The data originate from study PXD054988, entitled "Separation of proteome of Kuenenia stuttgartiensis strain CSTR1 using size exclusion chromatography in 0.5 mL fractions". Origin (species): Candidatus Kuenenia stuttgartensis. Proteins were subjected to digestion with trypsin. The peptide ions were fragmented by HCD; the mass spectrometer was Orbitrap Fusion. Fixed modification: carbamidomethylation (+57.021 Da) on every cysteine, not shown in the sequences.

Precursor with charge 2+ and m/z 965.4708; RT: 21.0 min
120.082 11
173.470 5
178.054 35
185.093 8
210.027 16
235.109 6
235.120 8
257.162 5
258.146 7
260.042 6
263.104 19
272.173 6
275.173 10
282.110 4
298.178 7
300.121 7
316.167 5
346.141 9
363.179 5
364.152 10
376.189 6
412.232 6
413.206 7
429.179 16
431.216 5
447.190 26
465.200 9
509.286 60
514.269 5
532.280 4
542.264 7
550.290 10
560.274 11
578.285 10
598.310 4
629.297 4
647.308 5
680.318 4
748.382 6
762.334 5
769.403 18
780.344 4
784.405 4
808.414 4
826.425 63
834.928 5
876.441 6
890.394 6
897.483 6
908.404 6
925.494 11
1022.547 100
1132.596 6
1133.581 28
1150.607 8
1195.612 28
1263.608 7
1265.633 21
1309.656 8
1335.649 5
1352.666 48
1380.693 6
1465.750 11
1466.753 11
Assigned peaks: 275.173 -> y2 +QK, 412.232 -> y3 +H, 509.286 -> y4 +P, 769.403 -> y6 +PY, 826.425 -> y7 +G, 925.494 -> y8 +V, 1022.547 -> y9 +P, 1150.607 -> y10 +Q, 1265.633 -> y11 +D, 1352.666 -> y12 +S, 1465.750 -> y13 +L, 263.104 -> b2 +FD, 364.152 -> b3 +T, 465.200 -> b4 +T, 578.285 -> b5 +L, 780.344 -> b7 +SD, 908.404 -> b8 +Q, 257.162 -> y2-H2O, 258.146 -> y2-NH3, 1133.581 -> y10-NH3, 1335.649 -> y12-NH3, 346.141 -> b3-H2O, 447.190 -> b4-H2O, 560.274 -> b5-H2O, 647.308 -> b6-H2O, 762.334 -> b7-H2O, 890.394 -> b8-H2O, 235.109 -> a2, 550.290 -> a5, 235.120 -> internal PH, 363.179 -> internal PHQ, 431.216 -> internal DTTL, 514.269 -> internal PVGPY, 120.082 -> imm F, 1466.753 -> y13 isotope
Rank 1: FDTTLSDQPVGPYPHQK - confident, 99%
PTMs: none
Precursor error: +0.1 ppm
Matched intensity: 71%
Source protein: Hydrazine synthase subunit alpha (kuste2861, Q1Q0T2)
Neutral mass: 1928.927 Da
Order taken from the database: F1-D2, P12-Y13, Q16-K17